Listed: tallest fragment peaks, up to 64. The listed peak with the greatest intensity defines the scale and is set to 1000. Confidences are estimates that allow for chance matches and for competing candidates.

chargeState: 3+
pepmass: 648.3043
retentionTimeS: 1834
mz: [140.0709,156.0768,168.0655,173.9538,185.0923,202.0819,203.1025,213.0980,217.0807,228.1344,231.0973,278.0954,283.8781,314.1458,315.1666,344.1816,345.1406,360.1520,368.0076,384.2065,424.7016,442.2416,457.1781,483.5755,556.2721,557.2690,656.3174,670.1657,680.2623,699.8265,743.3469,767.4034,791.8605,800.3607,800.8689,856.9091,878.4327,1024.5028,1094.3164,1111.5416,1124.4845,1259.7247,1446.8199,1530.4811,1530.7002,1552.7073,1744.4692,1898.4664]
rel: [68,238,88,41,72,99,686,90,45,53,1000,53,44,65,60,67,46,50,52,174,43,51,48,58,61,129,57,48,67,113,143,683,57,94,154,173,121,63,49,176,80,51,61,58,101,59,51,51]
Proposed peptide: TELNSSAESEQPLDKTGH (confidence 0.99)
Modified residues: none
Calculated mass: 1941.8916 Da
Precursor mass error: -0.3 ppm
Share of listed intensity explained: 79%
Cleavages seen: 13 of 17
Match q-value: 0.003
Observed mass: 1941.891 Da
Termini: one end was not made by the enzyme
Order not shown by the fragments: T1-E2, A7-E8, E10-Q11, P12-L13
Fragment assignments: y1 at 156.0768 | y2 at 213.0980 | y3 at 314.1458 | y4 at 442.2416 | y5 at 557.2690 | y7 at 767.4034 | y7^2+ at 384.2065 | y9 at 1024.5028 | y10 at 1111.5416 | y10^2+ at 556.2721 | y12^2+ at 656.3174 | y13^2+ at 699.8265 | y14^2+ at 743.3469 | y15^2+ at 800.3607 | y16^2+ at 856.9091 | b2 at 231.0973 | b3 at 344.1816 | y8-NH3 at 878.4327 | y15-NH3^2+ at 791.8605 | a2 at 203.1025 | int. NS at 202.0819 | int. ES at 217.0807 | int. LN at 228.1344 | int. LNS at 315.1666 | int. SEQ at 345.1406 | int. NSSA at 360.1520 | y15^2+ M+1 at 800.8689

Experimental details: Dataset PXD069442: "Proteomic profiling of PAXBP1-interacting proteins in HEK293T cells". This sample is of Homo sapiens origin. Conditions of this sample: strain: HEK293T; material: cells; extract: in-gel tryptic digest of gel slices. The protease used was trypsin. The instrument in this experiment was Orbitrap Fusion; ions were fragmented by HCD.